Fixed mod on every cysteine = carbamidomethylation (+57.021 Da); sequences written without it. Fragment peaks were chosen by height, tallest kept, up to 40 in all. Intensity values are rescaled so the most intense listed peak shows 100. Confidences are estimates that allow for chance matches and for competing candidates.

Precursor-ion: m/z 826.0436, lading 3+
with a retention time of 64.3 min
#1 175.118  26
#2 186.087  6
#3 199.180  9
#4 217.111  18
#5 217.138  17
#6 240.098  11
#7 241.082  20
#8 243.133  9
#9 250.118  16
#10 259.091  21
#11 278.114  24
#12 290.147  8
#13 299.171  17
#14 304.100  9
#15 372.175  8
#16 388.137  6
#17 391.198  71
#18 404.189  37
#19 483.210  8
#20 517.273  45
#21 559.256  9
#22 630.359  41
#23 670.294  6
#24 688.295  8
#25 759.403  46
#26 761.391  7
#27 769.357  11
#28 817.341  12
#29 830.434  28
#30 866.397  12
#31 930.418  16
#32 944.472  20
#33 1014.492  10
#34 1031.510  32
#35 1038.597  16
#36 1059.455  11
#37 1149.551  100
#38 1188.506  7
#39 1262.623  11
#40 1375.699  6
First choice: LGQMEEELEEEQSNAELLNDR (confidence 0.99)
PTMs: none | Intensity explained: 57% | Cleavages seen: 16 of 20 | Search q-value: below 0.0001 | From protein: Myosin heavy chain 14 (MYH14, A0AAA9S4Q7) | Position in protein: 1850-1870 | Taxon: Bos taurus | Precursor neutral mass: 2475.109 Da | Order taken from the database: L1-Q3, M4-E5, E11-Q12
Assigned peaks: y6 at 759.40, y4 at 517.27, y5 at 630.36, y3 at 404.19, y9 at 1031.51, y7 at 830.43, y1 at 175.12, internal EE at 259.09, internal EE-H2O at 241.08, y8 at 944.47, b3 at 299.17, b8 at 930.42, b7 at 817.34, b9 at 1059.46, y9-NH3 at 1014.49, b5 at 559.26, internal EL at 243.13, y2 at 290.15, b6 at 688.30, internal EEL at 372.18, b10 at 1188.51, b6-H2O at 670.29, internal GQ at 186.09, internal EEE at 388.14

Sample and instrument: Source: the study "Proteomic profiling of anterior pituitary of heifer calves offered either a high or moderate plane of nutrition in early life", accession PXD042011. The biological source of the sample is Bos taurus. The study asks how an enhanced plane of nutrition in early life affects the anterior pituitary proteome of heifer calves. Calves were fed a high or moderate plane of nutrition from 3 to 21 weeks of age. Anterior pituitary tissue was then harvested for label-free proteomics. Experimental condition: material: anterior pituitary; treatment: high plane of nutrition; time: 21 weeks of age. The enzyme used for digestion was trypsin. Spectra were recorded on Q Exactive HF using HCD fragmentation.